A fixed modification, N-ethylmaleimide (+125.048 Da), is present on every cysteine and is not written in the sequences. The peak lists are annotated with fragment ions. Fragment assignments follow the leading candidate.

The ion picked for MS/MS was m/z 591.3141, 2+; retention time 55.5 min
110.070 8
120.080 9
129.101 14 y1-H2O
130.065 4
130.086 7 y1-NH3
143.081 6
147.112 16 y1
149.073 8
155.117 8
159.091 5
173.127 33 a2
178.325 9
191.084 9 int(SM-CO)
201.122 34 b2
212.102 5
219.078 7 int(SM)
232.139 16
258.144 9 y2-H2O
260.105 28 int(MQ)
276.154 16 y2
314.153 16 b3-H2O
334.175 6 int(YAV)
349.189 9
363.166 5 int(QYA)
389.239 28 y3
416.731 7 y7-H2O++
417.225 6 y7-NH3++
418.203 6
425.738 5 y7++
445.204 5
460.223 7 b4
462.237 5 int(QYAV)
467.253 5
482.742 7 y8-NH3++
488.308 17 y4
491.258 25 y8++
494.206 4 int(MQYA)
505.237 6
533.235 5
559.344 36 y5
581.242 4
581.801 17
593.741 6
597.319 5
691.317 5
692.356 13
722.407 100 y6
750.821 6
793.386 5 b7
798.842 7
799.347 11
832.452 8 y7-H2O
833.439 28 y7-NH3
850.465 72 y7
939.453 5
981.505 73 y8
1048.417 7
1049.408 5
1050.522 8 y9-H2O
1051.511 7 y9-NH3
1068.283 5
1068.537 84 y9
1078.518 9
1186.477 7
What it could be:
1. LSMQYAVLEK [99%]
Backbone bonds with an ion: 9 of 9
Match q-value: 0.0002
Source protein: Nicotinate phosphoribosyltransferase (FGENESH: predicted gene_12.200, A0A0K3CKI7)
Position in protein: 23-32
Taxon: Rhodotorula toruloides
Measured neutral mass: 1180.614 Da

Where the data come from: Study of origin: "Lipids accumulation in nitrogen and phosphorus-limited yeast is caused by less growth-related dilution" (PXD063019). The study covers Yarrowia lipolytica and Rhodotorula toruloides. Recorded for this sample: strain: IFO0880; material: cells; method: label-free data-dependent acquisition, Orbitrap Fusion Lumos. Enzymatic digestion was performed using trypsin. Fragmentation technique: HCD.